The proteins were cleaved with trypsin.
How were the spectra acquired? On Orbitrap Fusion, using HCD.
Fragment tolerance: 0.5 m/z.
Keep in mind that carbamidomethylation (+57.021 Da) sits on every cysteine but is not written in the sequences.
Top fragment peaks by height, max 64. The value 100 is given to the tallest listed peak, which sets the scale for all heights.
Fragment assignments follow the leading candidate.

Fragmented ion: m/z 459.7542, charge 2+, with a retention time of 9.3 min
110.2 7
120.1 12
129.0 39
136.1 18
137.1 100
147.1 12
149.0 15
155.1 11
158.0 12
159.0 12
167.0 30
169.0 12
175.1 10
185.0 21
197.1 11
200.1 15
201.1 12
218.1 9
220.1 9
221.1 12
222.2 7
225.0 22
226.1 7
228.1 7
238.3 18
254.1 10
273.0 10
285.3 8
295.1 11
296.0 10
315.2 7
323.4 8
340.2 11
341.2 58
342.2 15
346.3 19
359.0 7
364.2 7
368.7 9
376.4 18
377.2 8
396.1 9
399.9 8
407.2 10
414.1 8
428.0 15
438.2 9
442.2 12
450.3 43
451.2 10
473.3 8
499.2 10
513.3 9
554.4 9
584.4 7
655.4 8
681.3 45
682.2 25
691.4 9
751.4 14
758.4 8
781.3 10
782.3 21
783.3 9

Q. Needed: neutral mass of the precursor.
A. Result 917.494 Da; calc: (m/z − 1.00728) × 2.

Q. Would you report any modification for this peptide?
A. Yes - a heavy SILAC label on K1 and a heavy SILAC label on K8.

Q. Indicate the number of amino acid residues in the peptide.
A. It contains 8 residues.

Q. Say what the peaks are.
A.
  155.1 y1
  341.2 y2
  513.3 y4
  584.4 y5
  681.3 y6
  782.3 y7
  238.3 b2
  137.1 y1-H2O
  438.2 y3-H2O
  220.1 b2-H2O
  221.1 b2-NH3
  450.3 parent-H2O^2
  682.2 y6+i
  783.3 y7+i

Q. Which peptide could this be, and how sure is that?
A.
#1 K(+8)TPAGDWK(+8) | confident

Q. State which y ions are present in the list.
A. y1, y2, y4, y5, y6 and y7.